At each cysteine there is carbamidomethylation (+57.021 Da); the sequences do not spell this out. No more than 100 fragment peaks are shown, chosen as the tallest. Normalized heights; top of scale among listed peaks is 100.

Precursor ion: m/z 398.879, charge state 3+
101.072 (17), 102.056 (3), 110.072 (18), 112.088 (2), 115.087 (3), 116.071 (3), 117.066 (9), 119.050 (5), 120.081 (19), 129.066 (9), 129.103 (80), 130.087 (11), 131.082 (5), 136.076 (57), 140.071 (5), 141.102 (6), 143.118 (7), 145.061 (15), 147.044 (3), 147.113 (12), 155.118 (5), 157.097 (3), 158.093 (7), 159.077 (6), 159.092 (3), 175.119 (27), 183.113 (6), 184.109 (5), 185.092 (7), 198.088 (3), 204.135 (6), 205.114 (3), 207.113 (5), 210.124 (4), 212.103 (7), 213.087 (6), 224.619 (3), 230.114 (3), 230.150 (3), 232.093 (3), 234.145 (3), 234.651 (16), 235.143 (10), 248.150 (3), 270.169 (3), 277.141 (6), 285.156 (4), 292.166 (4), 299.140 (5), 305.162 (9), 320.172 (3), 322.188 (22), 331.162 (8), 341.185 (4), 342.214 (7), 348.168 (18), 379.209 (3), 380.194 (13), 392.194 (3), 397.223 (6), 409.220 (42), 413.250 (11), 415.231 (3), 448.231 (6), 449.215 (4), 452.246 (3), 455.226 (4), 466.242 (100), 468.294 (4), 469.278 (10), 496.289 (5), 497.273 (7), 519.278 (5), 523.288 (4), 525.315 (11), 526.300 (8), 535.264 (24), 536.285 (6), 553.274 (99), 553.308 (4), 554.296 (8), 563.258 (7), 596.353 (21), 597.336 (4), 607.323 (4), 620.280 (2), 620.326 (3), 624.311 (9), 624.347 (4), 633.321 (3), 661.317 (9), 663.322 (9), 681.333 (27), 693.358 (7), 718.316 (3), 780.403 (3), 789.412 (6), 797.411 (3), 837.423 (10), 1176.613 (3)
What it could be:
* QTKGVGASGSFR (confidence 99%)
Mods: none
Formula: C50H83N17O17
Monoisotopic mass: 1193.6153 Da
Explained intensity: 62%
Cleavages seen: 10 of 11
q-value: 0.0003
Observed mass: 1193.615 Da
Residues the ladder does not order: Q1-T2
Fragment annotation: 101.07 (a1) | 112.09 (imm. R-NH3) | 117.07 (SG-CO internal) | 120.08 (imm. F) | 129.07 (GA internal) | 129.10 (GV-CO internal) | 131.08 (AS-CO internal) | 145.06 (SG internal) | 157.10 (GV internal) | 158.09 (y1-NH3) | 159.08 (AS internal) | 175.12 (y1) | 205.11 (y3 2+) | 212.10 (b2-H2O) | 213.09 (b2-NH3) | 224.62 (y4-H2O 2+) | 230.11 (b2) | 230.15 (TK internal) | 232.09 (SGS internal) | 277.14 (y5 2+) | 285.16 (GVGA internal) | 305.16 (y2-NH3) | 322.19 (y2) | 341.19 (b3-NH3) | 342.21 (KGVG internal) | 392.19 (y3-NH3) | 397.22 (b4-H2O) | 409.22 (y3) | 415.23 (b4) | 448.23 (y4-H2O) | 449.22 (y4-NH3) | 466.24 (y4) | 496.29 (b5-H2O) | 497.27 (b5-NH3) | 535.26 (y5-H2O) | 553.27 (y5) | 553.31 (b6-H2O) | 554.30 (b6-NH3) | 624.31 (y6) | 624.35 (b7-H2O) | 663.32 (y7-H2O) | 681.33 (y7) | 780.40 (y8) | 837.42 (y9)

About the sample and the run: The origin of the sample is Mus musculus. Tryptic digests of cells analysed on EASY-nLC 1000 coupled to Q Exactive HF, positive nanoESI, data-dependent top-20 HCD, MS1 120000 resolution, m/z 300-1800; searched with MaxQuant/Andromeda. Enzymatic digestion was performed using trypsin. Spectrometer: Q Exactive HF. Fragments with a clear isotope pattern were recalculated as singly charged ions.